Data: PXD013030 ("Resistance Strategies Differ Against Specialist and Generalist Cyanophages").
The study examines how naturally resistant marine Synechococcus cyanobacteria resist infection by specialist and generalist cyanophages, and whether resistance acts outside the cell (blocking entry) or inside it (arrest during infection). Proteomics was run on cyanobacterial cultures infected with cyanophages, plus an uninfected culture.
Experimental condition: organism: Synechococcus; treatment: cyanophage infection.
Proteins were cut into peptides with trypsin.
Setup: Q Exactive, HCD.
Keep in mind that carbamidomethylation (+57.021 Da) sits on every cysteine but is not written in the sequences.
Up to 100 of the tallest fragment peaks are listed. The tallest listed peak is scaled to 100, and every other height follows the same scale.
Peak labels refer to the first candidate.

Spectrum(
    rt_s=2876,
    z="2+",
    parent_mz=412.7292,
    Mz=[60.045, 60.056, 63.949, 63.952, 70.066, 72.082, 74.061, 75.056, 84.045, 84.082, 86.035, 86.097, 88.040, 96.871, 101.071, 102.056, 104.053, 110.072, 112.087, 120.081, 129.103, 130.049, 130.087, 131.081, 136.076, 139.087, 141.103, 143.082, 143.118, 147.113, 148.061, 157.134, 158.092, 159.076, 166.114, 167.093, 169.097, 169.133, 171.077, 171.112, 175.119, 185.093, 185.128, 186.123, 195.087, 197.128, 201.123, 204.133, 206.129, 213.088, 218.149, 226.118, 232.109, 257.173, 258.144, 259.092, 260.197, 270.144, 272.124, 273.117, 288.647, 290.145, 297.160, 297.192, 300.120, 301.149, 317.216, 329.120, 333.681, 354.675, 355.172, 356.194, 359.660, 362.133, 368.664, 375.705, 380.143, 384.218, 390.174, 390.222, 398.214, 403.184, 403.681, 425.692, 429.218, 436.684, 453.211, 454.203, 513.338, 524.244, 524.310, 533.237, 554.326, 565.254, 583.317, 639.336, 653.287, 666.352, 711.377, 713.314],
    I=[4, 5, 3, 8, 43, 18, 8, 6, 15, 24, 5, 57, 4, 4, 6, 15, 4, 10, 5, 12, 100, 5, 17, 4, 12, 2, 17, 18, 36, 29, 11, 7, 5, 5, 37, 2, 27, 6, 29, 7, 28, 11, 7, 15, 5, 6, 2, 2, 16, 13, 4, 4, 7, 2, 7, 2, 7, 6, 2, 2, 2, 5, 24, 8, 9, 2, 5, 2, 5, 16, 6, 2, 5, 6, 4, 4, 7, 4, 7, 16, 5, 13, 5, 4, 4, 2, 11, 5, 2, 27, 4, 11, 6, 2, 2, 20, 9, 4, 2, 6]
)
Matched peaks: 147.11 is y1, 260.20 is y2, 524.31 is y4, 639.34 is y5, 384.22 is y6^2+, 186.12 is b2, 301.15 is b3, 565.25 is b5, 129.10 is y1-H2O, 130.09 is y1-NH3, 375.71 is y6-NH3^2+, 169.10 is b2-NH3, 74.06 is imm(T), 84.08 is imm(K-NH3), 86.10 is imm(L/I), 88.04 is imm(D), 136.08 is imm(Y)
Match: GKDTYLK (0.95)
PTMs: none
Calculated monoisotopic mass: 823.4440 Da
Precursor error: -0.1 ppm
Measured neutral mass: 823.444 Da
Residues the ladder does not order: T4-Y5